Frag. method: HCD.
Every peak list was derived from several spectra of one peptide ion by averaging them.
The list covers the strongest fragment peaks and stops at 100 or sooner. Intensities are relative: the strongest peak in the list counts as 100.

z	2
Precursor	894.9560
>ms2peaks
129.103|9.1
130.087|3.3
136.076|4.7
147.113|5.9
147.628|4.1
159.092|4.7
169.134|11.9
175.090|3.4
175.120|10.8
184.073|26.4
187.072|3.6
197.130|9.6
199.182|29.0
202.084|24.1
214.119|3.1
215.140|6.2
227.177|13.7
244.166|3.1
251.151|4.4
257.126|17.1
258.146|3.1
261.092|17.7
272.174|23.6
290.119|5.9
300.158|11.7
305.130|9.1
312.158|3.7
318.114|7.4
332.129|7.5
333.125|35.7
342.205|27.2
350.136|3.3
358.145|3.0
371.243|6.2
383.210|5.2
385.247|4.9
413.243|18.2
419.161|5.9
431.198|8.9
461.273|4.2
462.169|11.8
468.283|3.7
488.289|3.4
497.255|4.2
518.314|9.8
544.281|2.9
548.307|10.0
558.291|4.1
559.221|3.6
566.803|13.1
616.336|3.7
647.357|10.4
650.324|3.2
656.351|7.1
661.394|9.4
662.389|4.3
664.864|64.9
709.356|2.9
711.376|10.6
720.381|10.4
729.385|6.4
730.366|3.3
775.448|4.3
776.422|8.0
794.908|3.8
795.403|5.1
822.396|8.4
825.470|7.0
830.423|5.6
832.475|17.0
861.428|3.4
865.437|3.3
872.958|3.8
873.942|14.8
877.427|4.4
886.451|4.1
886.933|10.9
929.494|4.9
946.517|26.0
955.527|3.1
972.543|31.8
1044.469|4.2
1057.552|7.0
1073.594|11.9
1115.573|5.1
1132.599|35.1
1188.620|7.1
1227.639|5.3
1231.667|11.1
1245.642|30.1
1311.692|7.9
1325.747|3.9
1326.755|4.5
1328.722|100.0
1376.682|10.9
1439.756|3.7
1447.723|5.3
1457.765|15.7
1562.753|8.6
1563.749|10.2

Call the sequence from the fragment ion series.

Neutral mass 1787.897 Da (precursor m/z 894.9560, 2+).

y series, read from the C-terminus, beginning at water plus a proton (19.018):
y1 147.113: +128.095 = K
y? 461.273: +314.160 = perhaps K + W (order unknown)
y? 548.307: +87.034 = S
y? 661.394: +113.087 = L/I
y? 776.422: +115.028 = D
y? 972.543: +196.121 = perhaps P + V (order unknown)
y? 1073.594: +101.051 = T
y? 1188.620: +115.026 = D
y? 1245.642: +57.022 = G
y? 1376.682: +131.040 = M
y? 1447.723: +71.041 = A
y? 1562.753: +115.030 = D
Delta (MH+ - last y): 226.15 = maybe L/I + L/I

b ions: N-terminus first, starting mass one proton (1.007):
b2 227.177: +226.170 = maybe L/I + L/I
b3 342.205: +115.028 = D
b4 413.243: +71.038 = A
b5 544.281: +131.038 = M

The steps fix [226.170]DAMGDT[196.121]DLS[314.160]K, where a mass stands for residues that they leave open. Each L may be isoleucine.

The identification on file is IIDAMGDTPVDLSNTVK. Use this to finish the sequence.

226.170: II, 226.168 by calculation
196.121: PV, 196.121 by calculation
314.160: NTV, 314.159 by calculation
Peptide mass: 1787.898 Da (calculated).

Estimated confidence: confident, 99%
What each peak is: y(1) at 147.11 | y(4) at 461.27 | y(5) at 548.31 | y(6) at 661.39 | y(7) at 776.42 | y(9) at 972.54 | y(10) at 1073.59 | y(11) at 1188.62 | y(12) at 1245.64 | y(13) at 1376.68 | y(14) at 1447.72 | y(15) at 1562.75 | b(2) at 227.18 | b(3) at 342.21 | b(4) at 413.24 | b(5) at 544.28 | y(1)-H2O at 129.10 | y(1)-NH3 at 130.09 | y(12)-H2O at 1227.64 | a(2) at 199.18 | a(4) at 385.25 | prec-NH3^2 at 886.45 | IDA internal at 300.16 | PVD internal at 312.16 | DAM internal at 318.11 | IDAM internal at 431.20 | y(6)+i at 662.39 | y(15)+i at 1563.75